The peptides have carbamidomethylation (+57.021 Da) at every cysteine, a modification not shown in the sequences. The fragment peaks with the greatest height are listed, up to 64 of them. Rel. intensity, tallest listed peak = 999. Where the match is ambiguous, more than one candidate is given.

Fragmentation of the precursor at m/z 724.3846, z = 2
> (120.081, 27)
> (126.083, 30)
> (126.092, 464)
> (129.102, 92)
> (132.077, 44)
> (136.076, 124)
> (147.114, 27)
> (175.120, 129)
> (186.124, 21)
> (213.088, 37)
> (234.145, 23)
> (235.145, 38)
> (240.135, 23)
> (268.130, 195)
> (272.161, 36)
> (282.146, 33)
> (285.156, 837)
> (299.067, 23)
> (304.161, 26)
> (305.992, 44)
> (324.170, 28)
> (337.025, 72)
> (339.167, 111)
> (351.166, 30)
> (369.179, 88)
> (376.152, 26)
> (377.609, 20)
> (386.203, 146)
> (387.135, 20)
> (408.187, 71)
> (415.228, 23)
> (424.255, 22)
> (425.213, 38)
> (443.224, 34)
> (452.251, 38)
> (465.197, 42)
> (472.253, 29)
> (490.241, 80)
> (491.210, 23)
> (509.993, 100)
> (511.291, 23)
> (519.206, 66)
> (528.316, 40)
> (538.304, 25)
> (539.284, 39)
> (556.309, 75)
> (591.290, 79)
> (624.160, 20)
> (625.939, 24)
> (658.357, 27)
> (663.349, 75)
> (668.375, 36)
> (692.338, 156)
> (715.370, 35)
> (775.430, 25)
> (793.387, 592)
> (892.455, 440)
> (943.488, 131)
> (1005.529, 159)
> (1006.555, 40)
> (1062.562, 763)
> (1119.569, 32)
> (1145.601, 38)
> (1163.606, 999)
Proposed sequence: [Acetyl]-NKTGLVTTTWER (fairly confident, 95%)
PTMs: acetylation on the N-terminus
Calculated mass: 1446.7467 Da
Error: +5.5 ppm
Cleavages seen: 10 of 11
Protein match: DCC-interacting protein 13-beta (APPL2, Q8NEU8)
Location: 288-299
Taxon: Homo sapiens
Precursor neutral mass: 1446.755 Da
Residues whose order the peaks leave open: N1-K2
Explained peaks: 1163.606 (y10), 285.156 (b2), 1062.562 (y9), 793.387 (y6), 892.455 (y7), 268.130 (b2-NH3), 1005.529 (y8), 692.338 (y5), 386.203 (b3), 175.120 (y1), 369.179 (b3-NH3), 490.241 (y3), 591.290 (y4), 556.309 (b5), 528.316 (a5), 539.284 (b5-NH3), 425.213 (b4-H2O), 1145.601 (y10-H2O), 272.161 (TGL internal), 715.370 (p-H2O^2+), 443.224 (b4), 304.161 (y2), 538.304 (b5-H2O), 415.228 (a4)

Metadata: The biological source of the sample is Homo sapiens. Protease for the digest: trypsin. Tandem mass spectra were obtained by HCD.